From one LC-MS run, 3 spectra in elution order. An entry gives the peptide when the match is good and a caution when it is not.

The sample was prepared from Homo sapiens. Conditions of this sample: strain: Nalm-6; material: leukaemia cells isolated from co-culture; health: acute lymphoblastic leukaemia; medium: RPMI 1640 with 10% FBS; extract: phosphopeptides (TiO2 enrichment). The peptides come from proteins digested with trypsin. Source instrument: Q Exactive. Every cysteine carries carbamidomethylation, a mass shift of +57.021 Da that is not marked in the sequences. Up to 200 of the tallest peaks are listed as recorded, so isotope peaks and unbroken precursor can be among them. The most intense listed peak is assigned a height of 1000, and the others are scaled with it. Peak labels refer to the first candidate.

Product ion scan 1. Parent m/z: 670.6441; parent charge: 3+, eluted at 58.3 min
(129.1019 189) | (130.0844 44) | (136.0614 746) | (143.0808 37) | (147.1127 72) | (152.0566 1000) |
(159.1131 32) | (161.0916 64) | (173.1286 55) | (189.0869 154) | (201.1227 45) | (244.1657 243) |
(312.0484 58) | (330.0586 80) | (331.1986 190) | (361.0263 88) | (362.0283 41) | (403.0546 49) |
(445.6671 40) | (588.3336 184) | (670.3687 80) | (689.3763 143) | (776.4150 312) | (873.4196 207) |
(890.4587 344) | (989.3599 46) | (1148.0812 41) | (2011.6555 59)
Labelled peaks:
147.1127	y1
244.1657	y2
331.1986	y3
588.3336	y6
689.3763	y7
776.4150	y8
890.4587	y9
189.0869	b2
129.1019	y1-H2O
130.0844	y1-NH3
161.0916	a2
173.1286	int. SL-CO
201.1227	int. SL
Best candidate: STPSHGS(ph)VSSLNSTGSLSPK
Reliability: 0.30
Close rivals: STPS(ph)HGSVSSLNSTGSLSPK, 0.25; STPSHGSVS(ph)SLNSTGSLSPK, 0.20; STPSHGSVSS(ph)LNSTGSLSPK, 0.10
These differ only in where the modification sits.
From protein: Epidermal growth factor receptor substrate 15-like 1 (EPS15L1, Q9UBC2) | Taxon: Homo sapiens

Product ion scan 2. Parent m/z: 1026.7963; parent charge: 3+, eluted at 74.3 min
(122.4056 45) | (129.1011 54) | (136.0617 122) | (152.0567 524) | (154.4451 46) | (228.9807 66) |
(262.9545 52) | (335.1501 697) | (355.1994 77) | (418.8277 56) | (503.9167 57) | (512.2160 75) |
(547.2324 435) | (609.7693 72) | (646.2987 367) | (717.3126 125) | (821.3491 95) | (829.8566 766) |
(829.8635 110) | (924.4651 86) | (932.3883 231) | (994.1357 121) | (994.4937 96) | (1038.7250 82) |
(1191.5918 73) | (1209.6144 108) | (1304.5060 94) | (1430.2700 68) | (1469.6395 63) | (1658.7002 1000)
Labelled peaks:
335.1501	y2
547.2324	y4
646.2987	y5
932.3883	y8
1304.5060	y11
1658.7002	y14
829.8566	y14^2
821.3491	y14-NH3^2
609.7693	b11-H2O^2
1209.6144	b12-H3PO4
994.1357	parent-H3PO4^3
355.1994	int. PEK
Best candidate: LTHS(ph)LSTSDITAIPEKENEGNDVPDCR
Reliability: 0.25
Close rivals: LTHSLS(ph)TSDITAIPEKENEGNDVPDCR, 0.20; LTHSLSTS(ph)DITAIPEKENEGNDVPDCR, 0.15; LT(ph)HSLSTSDITAIPEKENEGNDVPDCR, 0.15
These differ only in where the modification sits.

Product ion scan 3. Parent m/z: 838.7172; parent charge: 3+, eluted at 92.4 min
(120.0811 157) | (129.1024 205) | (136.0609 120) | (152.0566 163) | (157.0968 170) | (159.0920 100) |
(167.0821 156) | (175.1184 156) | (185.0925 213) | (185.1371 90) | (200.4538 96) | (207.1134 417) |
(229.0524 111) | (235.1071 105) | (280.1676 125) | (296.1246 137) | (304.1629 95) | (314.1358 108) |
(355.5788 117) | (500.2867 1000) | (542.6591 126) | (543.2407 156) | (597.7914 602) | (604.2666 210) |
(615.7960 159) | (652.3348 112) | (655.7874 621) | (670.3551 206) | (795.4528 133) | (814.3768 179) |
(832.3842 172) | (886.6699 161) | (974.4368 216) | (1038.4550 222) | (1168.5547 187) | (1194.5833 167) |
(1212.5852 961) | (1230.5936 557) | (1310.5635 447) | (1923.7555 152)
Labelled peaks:
175.1184	y1
304.1629	y2
500.2867	y4
1310.5635	y11
655.7874	y11^2
235.1071	b2
670.3551	y6-H3PO4
1212.5852	y11-H3PO4
207.1134	a2
129.1024	int. GV-CO
157.0968	int. GV
167.0821	int. SP-H2O
185.0925	int. SP
296.1246	int. PSE-H2O
314.1358	int. PSE
543.2407	int. PSETQ
120.0811	imm. F
Best candidate: SFNSDSPSIIGVPSETQTS(ph)PVER
Reliability: 0.80
Close rivals: SFNSDSPSIIGVPSETQT(ph)SPVER, 0.10
These differ only in where the modification sits.
From protein: Uncharacterized protein KIAA1958 (KIAA1958, Q8N8K9) | Taxon: Homo sapiens